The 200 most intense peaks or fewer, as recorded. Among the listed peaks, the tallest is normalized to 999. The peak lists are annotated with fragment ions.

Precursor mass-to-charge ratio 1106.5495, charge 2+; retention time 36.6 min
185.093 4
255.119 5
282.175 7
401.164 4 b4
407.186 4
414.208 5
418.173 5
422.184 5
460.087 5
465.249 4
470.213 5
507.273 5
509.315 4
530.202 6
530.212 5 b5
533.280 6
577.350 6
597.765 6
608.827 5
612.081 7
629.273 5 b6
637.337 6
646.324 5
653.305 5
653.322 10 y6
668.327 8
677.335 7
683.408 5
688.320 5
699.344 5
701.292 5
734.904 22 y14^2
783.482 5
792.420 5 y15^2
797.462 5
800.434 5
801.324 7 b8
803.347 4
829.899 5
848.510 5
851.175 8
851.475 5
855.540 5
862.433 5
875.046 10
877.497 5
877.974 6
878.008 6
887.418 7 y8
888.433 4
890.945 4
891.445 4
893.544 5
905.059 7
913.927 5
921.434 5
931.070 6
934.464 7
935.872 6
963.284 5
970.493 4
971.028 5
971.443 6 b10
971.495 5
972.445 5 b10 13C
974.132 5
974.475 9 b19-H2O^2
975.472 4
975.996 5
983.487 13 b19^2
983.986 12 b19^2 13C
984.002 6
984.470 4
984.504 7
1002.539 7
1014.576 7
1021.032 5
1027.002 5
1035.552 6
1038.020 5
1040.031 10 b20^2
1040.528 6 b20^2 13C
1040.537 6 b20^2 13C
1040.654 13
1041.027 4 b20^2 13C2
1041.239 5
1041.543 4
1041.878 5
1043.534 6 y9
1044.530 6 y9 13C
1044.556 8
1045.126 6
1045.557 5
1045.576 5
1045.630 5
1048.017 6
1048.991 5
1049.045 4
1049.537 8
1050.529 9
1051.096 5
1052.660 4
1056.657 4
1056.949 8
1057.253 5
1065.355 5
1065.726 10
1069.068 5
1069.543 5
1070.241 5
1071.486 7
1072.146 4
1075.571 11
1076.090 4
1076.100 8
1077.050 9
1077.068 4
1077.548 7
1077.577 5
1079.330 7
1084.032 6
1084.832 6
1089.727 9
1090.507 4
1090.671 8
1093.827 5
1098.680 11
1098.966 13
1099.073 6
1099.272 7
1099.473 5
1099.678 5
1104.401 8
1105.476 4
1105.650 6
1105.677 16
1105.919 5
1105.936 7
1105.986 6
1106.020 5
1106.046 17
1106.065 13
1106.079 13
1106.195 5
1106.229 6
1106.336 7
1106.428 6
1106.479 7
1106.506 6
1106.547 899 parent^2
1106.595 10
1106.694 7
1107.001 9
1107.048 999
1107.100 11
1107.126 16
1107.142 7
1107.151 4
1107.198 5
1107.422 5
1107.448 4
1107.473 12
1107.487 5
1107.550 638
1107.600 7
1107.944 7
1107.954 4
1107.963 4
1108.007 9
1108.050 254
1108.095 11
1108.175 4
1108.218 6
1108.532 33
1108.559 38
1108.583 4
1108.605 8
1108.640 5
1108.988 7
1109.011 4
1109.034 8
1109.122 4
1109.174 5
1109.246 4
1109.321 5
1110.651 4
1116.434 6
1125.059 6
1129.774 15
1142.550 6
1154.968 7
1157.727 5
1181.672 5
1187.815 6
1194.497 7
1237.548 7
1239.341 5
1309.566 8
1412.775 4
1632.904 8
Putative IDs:
1) (+42.01)-SAAEEVDGLGVVRPHYGSVLD, probability 90%
Chemical formula: C96H150N26O34 | Calculated mass: 2211.0808 Da | Precursor mass error: +1.7 ppm | Matched intensity: 25%

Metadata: The material is from Mus musculus. Experimental condition: material: pancreas; extract: endogenous peptide extract. Digestion enzyme: none used. The experiment used timsTOF HT as its mass spectrometer.